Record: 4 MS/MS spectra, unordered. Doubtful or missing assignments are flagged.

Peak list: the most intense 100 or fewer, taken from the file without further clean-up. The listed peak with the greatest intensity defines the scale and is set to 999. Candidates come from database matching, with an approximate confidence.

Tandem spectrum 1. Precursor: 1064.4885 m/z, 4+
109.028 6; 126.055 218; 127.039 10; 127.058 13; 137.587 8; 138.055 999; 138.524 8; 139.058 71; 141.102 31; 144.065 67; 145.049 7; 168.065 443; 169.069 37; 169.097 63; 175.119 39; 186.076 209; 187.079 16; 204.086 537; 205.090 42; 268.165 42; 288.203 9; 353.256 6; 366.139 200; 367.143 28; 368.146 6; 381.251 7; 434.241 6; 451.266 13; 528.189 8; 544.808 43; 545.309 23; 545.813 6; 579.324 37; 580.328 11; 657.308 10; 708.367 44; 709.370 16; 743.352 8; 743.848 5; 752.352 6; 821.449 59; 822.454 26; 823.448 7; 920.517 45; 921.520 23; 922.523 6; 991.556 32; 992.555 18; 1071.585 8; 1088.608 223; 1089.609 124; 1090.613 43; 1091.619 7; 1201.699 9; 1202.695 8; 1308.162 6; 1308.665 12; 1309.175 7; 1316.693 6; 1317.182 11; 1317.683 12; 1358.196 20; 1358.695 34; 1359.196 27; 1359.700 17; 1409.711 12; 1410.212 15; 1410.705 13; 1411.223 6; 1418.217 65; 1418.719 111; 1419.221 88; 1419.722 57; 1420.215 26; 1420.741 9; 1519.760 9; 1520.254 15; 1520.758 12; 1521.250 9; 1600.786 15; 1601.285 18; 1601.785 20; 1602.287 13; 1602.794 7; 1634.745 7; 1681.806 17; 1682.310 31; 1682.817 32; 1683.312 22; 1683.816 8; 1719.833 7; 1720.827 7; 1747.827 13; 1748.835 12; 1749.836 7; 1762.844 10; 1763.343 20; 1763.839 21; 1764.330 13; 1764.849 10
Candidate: RFHSELN(HexNAc4Hex5)ISESMIPAVIEQYLR (90%)
Error: -1.1 ppm
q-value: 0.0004
Observed mass: 4253.925 Da
Fragment matches:
* 138.055 = oxonium HexNAc fragment
* 139.058 = oxonium HexNAc fragment M+1
* 141.102 = int(PA-28)
* 144.065 = oxonium HexNAc fragment
* 168.065 = oxonium HexNAc-2H2O
* 169.069 = oxonium HexNAc-2H2O M+1
* 169.097 = int(PA)
* 175.119 = y1
* 186.076 = oxonium HexNAc-H2O
* 187.079 = oxonium HexNAc-H2O M+1
* 204.086 = oxonium HexNAc
* 205.090 = oxonium HexNAc M+1
* 268.165 = int(PAV)
* 366.139 = oxonium HexHexNAc
* 367.143 = oxonium HexHexNAc M+1
* 368.146 = oxonium HexHexNAc M+2
* 381.251 = int(IPAV)
* 451.266 = y3
* 544.808 = y9^2+
* 545.309 = y9^2+ M+1
* 545.813 = y9^2+ M+2
* 579.324 = y4
* 580.328 = y4 M+1
* 657.308 = b5
* 708.367 = y5
* 709.370 = y5 M+1
* 821.449 = y6
* 822.454 = y6 M+1
* 920.517 = y7
* 921.520 = y7 M+1
* 922.523 = y7 M+2
* 991.556 = y8
* 992.555 = y8 M+1
* 1088.608 = y9
* 1089.609 = y9 M+1
* 1090.613 = y9 M+2
* 1091.619 = y9 M+3
* 1418.217 = Y1^2+
* 1418.719 = Y1^2+ M+1
* 1419.221 = Y1^2+ M+2
* 1419.722 = Y1^2+ M+3
* 1600.786 = Y3^2+
* 1601.285 = Y3^2+ M+1
* 1601.785 = Y3^2+ M+2
* 1602.287 = Y3^2+ M+3
* 1681.806 = Y4^2+
* 1682.310 = Y4^2+ M+1
* 1682.817 = Y4^2+ M+2
* 1683.312 = Y4^2+ M+3

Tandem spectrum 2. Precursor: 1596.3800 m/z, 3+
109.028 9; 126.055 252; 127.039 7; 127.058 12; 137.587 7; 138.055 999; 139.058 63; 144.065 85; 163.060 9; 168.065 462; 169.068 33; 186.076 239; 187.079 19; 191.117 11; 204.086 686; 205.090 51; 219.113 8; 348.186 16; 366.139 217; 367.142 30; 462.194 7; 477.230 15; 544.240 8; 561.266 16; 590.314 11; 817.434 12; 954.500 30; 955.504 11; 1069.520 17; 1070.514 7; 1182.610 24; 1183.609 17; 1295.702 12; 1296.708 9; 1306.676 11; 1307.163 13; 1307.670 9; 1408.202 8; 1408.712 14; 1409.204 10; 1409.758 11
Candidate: unassigned
Observed mass: 4786.118 Da

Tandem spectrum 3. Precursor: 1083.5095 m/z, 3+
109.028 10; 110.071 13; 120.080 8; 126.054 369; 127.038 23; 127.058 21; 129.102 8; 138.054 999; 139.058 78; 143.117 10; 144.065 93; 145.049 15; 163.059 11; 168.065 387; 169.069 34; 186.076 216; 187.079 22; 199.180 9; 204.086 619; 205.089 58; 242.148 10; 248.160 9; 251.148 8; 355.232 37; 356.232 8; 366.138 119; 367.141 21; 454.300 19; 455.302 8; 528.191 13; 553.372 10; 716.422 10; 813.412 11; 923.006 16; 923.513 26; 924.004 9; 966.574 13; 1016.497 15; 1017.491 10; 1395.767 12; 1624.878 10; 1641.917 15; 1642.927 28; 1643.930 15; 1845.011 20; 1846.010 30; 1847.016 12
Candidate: LLQVVYLHSNNITK with an N-glycan of about 1607 Da, composition not settled (90%)
Observed mass: 3247.507 Da
Fragment matches:
* 110.071 = immonium H
* 129.102 = y1-18
* 138.054 = oxonium HexNAc fragment
* 139.058 = oxonium HexNAc fragment M+1
* 144.065 = oxonium HexNAc fragment
* 168.065 = oxonium HexNAc-2H2O
* 169.069 = oxonium HexNAc-2H2O M+1
* 186.076 = oxonium HexNAc-H2O
* 187.079 = oxonium HexNAc-H2O M+1
* 204.086 = oxonium HexNAc
* 205.089 = oxonium HexNAc M+1
* 242.148 = int(LQ)
* 251.148 = int(LH)
* 355.232 = b3
* 356.232 = b3 M+1
* 366.138 = oxonium HexHexNAc
* 367.141 = oxonium HexHexNAc M+1
* 454.300 = b4
* 455.302 = b4 M+1
* 528.191 = oxonium Hex2HexNAc
* 553.372 = b5
* 716.422 = b6
* 813.412 = y7
* 923.006 = Y1^2+
* 923.513 = Y1^2+ M+1
* 966.574 = b8
* 1641.917 = Y0
* 1642.927 = Y0 M+1
* 1643.930 = Y0 M+2
* 1845.011 = Y1
* 1846.010 = Y1 M+1
* 1847.016 = Y1 M+2

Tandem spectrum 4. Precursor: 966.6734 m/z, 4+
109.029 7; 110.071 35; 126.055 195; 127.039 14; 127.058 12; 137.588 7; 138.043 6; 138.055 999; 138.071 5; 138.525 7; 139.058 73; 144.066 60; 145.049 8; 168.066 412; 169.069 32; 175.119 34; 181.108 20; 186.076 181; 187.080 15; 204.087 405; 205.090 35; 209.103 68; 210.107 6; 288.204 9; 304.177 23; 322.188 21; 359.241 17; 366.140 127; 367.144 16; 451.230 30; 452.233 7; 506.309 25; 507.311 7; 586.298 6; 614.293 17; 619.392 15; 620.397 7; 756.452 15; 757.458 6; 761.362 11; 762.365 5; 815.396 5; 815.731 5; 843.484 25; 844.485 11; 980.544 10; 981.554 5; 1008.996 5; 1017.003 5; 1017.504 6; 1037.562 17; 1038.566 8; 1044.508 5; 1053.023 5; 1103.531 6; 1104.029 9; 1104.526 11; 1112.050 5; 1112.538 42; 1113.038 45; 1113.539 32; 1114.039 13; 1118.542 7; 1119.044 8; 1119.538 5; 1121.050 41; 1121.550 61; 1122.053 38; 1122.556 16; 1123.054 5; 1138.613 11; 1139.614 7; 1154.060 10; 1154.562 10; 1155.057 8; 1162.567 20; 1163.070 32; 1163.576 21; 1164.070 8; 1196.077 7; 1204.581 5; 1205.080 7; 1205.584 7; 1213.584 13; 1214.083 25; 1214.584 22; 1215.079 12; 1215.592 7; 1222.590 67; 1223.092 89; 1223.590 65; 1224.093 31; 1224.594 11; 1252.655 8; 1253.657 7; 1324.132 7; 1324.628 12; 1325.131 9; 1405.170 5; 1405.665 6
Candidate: HAIEYFNN(HexNAc4Hex5)NTGHSHLFALR (90%)
Error: -1.2 ppm
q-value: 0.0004
Observed mass: 3862.664 Da
Fragment matches:
* 110.071 = immonium H
* 138.055 = oxonium HexNAc fragment
* 139.058 = oxonium HexNAc fragment M+1
* 144.066 = oxonium HexNAc fragment
* 168.066 = oxonium HexNAc-2H2O
* 169.069 = oxonium HexNAc-2H2O M+1
* 175.119 = y1
* 181.108 = a2
* 186.076 = oxonium HexNAc-H2O
* 187.080 = oxonium HexNAc-H2O M+1
* 204.087 = oxonium HexNAc
* 205.090 = oxonium HexNAc M+1
* 209.103 = b2
* 210.107 = b2 M+1
* 304.177 = b3-18
* 322.188 = b3
* 359.241 = y3
* 366.140 = oxonium HexHexNAc
* 367.144 = oxonium HexHexNAc M+1
* 451.230 = b4
* 452.233 = b4 M+1
* 506.309 = y4
* 507.311 = y4 M+1
* 586.298 = a5
* 614.293 = b5
* 619.392 = y5
* 620.397 = y5 M+1
* 756.452 = y6
* 757.458 = y6 M+1
* 761.362 = b6
* 762.365 = b6 M+1
* 843.484 = y7
* 844.485 = y7 M+1
* 980.544 = y8
* 981.554 = y8 M+1
* 1037.562 = y9
* 1038.566 = y9 M+1
* 1121.050 = Y0^2+
* 1121.550 = Y0^2+ M+1
* 1122.053 = Y0^2+ M+2
* 1122.556 = Y0^2+ M+3
* 1138.613 = y10
* 1139.614 = y10 M+1
* 1222.590 = Y1^2+
* 1223.092 = Y1^2+ M+1
* 1223.590 = Y1^2+ M+2
* 1224.093 = Y1^2+ M+3

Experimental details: The material is from Mus musculus. Recorded for this sample: material: pancreas. Proteolysis: trypsin. Instrument: LTQ Orbitrap Velos.